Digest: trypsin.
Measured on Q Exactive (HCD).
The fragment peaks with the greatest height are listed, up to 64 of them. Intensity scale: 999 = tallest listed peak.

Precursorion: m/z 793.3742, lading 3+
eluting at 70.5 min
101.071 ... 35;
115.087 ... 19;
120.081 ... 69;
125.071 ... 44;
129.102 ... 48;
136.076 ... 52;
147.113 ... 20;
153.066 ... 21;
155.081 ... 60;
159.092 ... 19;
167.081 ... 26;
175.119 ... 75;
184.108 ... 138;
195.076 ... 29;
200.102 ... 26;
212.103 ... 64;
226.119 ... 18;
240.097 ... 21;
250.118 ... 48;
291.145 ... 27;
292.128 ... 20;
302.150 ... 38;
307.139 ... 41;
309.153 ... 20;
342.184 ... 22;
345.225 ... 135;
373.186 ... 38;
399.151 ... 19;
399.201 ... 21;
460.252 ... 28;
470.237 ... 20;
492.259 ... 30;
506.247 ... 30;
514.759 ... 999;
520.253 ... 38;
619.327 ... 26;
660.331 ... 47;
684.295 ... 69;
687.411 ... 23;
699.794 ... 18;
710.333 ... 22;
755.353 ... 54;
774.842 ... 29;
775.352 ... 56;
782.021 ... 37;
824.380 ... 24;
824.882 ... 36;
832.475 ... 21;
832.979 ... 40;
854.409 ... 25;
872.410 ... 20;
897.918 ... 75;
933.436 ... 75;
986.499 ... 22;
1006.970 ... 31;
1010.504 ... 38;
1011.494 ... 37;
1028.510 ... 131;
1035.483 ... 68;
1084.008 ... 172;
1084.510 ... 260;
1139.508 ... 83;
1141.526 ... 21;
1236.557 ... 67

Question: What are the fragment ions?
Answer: 120.081 immonium F; 155.081 internal PG; 175.119 y1; 184.108 a2; 195.076 b2-NH3; 212.103 b2; 291.145 b3-H2O; 292.128 b3-NH3; 302.150 internal PGF; 309.153 b3; 345.225 y3; 373.186 internal PGFA; 399.201 internal PPGF; 460.252 y4; 470.237 internal PPGFA; 506.247 y9-NH3++; 514.759 y9++; 520.253 internal PGFAF; 619.327 internal PGFAFV; 660.331 y6; 684.295 internal PRDAED; 710.333 y12++; 755.353 y20+++; 774.842 y13++; 775.352 y7; 824.380 y14++; 824.882 y14++ 13C; 897.918 y15++; 933.436 y16++; 1006.970 y17++; 1010.504 y9-H2O; 1011.494 y9-NH3; 1028.510 y9; 1035.483 y18++; 1084.008 y19++; 1084.510 y19++ 13C

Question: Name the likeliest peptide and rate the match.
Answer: NPPGFAFVEFEDPRDAEDAVR
How sure: confident, 99%
Alternatives: none